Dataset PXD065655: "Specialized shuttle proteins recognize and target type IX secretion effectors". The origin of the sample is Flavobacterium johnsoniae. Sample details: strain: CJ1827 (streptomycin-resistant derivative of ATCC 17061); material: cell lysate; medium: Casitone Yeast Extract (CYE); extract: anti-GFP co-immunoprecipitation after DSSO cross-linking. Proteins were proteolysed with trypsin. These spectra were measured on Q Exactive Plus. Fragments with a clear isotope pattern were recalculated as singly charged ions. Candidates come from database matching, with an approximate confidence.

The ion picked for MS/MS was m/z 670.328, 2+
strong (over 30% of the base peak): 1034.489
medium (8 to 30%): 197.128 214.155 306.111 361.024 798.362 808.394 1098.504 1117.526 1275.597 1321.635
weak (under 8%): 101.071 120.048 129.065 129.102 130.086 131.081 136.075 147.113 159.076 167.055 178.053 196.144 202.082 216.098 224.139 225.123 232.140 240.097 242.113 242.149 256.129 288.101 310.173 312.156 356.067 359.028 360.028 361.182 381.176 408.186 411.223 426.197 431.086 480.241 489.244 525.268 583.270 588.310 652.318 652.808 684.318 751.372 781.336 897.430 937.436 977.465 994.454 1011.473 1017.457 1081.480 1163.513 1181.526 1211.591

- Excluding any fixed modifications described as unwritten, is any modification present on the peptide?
  Yes, it carries carbamidomethylation on D8.

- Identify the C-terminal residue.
  Lysine (K)

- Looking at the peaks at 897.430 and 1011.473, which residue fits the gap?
  The gap equals 114.043 and corresponds to asparagine (N), which has a residue mass of 114.043.

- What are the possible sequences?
  QLSNVNTD(+57.02)TYK, probability 0.90

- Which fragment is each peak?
  101.071 a(1), 129.102 y(1)-H2O, 130.086 y(1)-NH3, 136.075 imm. Y, 147.113 y(1), 214.155 a(2), 224.139 b(2)-H2O, 225.123 b(2)-NH3, 242.149 b(2), 310.173 y(2), 312.156 b(3)-NH3, 411.223 y(3), 426.197 b(4)-NH3, 525.268 b(5)-NH3, 583.270 y(4), 684.318 y(5), 781.336 y(6)-NH3, 798.362 y(6), 897.430 y(7), 994.454 y(8)-NH3, 1011.473 y(8), 1081.480 y(9)-NH3, 1098.504 y(9), 1211.591 y(10)

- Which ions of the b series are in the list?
  b2.